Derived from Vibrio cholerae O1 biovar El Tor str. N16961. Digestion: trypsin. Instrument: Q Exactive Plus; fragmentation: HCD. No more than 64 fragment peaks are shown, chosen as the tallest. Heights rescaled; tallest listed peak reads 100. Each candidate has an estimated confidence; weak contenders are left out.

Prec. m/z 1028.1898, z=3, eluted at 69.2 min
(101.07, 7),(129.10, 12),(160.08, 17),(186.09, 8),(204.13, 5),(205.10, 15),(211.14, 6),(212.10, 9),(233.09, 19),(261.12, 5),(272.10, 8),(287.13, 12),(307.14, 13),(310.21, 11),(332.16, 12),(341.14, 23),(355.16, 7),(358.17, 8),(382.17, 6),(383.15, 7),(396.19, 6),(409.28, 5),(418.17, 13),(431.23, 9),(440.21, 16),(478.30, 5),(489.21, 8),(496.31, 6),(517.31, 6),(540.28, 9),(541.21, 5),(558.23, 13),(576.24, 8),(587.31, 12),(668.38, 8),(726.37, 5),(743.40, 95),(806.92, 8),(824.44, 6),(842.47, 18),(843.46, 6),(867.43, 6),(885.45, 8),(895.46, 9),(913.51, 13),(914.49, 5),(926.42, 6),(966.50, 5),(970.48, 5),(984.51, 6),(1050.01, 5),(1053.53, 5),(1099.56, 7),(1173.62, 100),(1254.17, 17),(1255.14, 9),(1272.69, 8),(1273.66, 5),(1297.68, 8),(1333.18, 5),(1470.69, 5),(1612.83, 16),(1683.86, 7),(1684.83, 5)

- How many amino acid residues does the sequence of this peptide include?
  The peptide is 30 residues long.

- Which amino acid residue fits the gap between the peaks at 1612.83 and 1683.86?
  Gap 71.03: alanine (A), residue mass 71.04.

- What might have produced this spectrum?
  - MTGQASPLVVSVNDAPNEVPYAVPEANKKG: 0.99

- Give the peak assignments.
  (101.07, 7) [Imm-Q],(129.10, 12) [none],(160.08, 17) [none],(186.09, 8) [GQ internal],(204.13, 5) [y2+],(205.10, 15) [a2+],(211.14, 6) [PL internal],(212.10, 9) [PN internal],(233.09, 19) [b2+],(261.12, 5) [PY internal],(272.10, 8) [b3-H2O+],(287.13, 12) [TGQ internal],(307.14, 13) [none],(310.21, 11) [PLV internal],(332.16, 12) [PYA internal],(341.14, 23) [PNE internal],(355.16, 7) [none],(358.17, 8) [TGQA internal],(382.17, 6) [none],(383.15, 7) [none],(396.19, 6) [none],(409.28, 5) [PLVV internal],(418.17, 13) [b4+],(431.23, 9) [VPYA internal],(440.21, 16) [PNEV internal],(478.30, 5) [none],(489.21, 8) [b5+],(496.31, 6) [PLVVS internal],(517.31, 6) [y5+],(540.28, 9) [none],(541.21, 5) [none],(558.23, 13) [b6-H2O+],(576.24, 8) [b6+],(587.31, 12) [y11++],(668.38, 8) [none],(726.37, 5) [y7-NH3+],(743.40, 95) [y7+],(806.92, 8) [y15++],(824.44, 6) [none],(842.47, 18) [y8+],(843.46, 6) [none],(867.43, 6) [b9-H2O+],(885.45, 8) [b9+],(895.46, 9) [none],(913.51, 13) [y9+],(914.49, 5) [none],(926.42, 6) [none],(966.50, 5) [b10-H2O+],(970.48, 5) [none],(984.51, 6) [b10+],(1050.01, 5) [y20++],(1053.53, 5) [b11-H2O+],(1099.56, 7) [y21++],(1173.62, 100) [y11+],(1254.17, 17) [y24++],(1255.14, 9) [none],(1272.69, 8) [y12+],(1273.66, 5) [none],(1297.68, 8) [y25++],(1333.18, 5) [y26++],(1470.69, 5) [none],(1612.83, 16) [y15+],(1683.86, 7) [y16+],(1684.83, 5) [none]

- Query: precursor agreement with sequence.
  The deviation from the calculated m/z of 1028.1886 is +1.1 ppm.